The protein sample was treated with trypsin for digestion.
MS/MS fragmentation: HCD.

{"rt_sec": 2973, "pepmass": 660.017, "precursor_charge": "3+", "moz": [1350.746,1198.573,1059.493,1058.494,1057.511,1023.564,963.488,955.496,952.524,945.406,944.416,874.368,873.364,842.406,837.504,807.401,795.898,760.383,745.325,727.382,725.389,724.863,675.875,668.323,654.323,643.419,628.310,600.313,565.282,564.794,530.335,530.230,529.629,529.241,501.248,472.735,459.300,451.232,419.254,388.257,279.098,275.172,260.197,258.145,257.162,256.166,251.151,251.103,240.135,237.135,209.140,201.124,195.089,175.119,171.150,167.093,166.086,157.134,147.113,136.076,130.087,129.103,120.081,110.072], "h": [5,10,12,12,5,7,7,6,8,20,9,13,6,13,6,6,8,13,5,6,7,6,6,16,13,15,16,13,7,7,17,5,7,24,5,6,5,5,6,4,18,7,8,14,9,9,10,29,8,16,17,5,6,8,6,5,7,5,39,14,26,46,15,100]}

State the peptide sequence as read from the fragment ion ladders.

The precursor appears at m/z 660.017 with charge 3+; its neutral mass is 1977.029 Da.

Beginning at water plus a proton (19.018), read the y ions from the C-terminus:
y1 147.113: +128.095 = K
y2 275.172: +128.059 = Q
y3 388.257: +113.085 = L/I
y4 459.300: +71.043 = A
y5 530.335: +71.035 = A
y6 643.419: +113.084 = L/I
y8 837.504: +194.085 = a gap (could be G + H, in either order)
y9 952.524: +115.020 = D
y10 1023.564: +71.040 = A
y? 1350.746: +327.182 = an unassigned stretch
Last y -> MH+ (whole peptide): 627.29 = an unassigned stretch

In the b series, reading runs from the N-terminus and begins at a proton (1.007):
b2 279.098: +278.091 = a gap (could be D + Y, or F + M, or M + M(+15.99), in either order)
b4 529.241: +250.143 = a gap (could be H + L/I, in either order)
b5 628.310: +99.069 = V
b6 727.382: +99.072 = V
b7 842.406: +115.024 = D
b8 955.496: +113.090 = L/I
b? 1198.573: +243.077 = a gap (could be D + Q, or E + N, in either order)

Given the precursor mass, the b ion at 1198.573 and the y ion at 837.504 break bonds that are 57.03 apart: G
Given the precursor mass, the b ion at 1198.573 and the y ion at 643.419 break bonds that are 137.05 apart: H

Reading, N- to C-terminus: (278.091 Da)(250.143 Da)VVDLADGHLAALQK (unresolved stretches are given as masses). Read L as L or I.

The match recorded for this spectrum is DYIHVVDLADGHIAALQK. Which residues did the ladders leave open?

278.091 = DY (calculated 278.090)
250.143 = IH (calculated 250.143)
The whole peptide comes to 1977.032 Da, against 1977.029 measured.

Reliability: almost certain, 99%
Annotated peaks:
110.072	imm(H)
129.103	y1-H2O
147.113	y1
251.103	a2
130.087	y1-NH3
529.241	b4
279.098	b2
530.335	y5
209.140	int(HV-CO)
237.135	int(HV)
628.310	b5
668.323	b12²⁺
643.419	y6
136.076	imm(Y)
258.145	y2-NH3
842.406	b7
600.313	a5
760.383	b14²⁺
1198.573	b11
251.151	int(IH)
257.162	y2-H2O
256.166	int(IAA)
795.898	b15²⁺
952.524	y9
275.172	y2
529.629	y15³⁺
1023.564	y10
724.863	b13²⁺
195.089	int(GH)
675.875	y13²⁺
955.496	b8
727.382	b6
837.504	y8
419.254	y8²⁺
167.093	int(GH-CO)
459.300	y4
1350.746	y13
501.248	a4
451.232	int(HVVD)
388.257	y3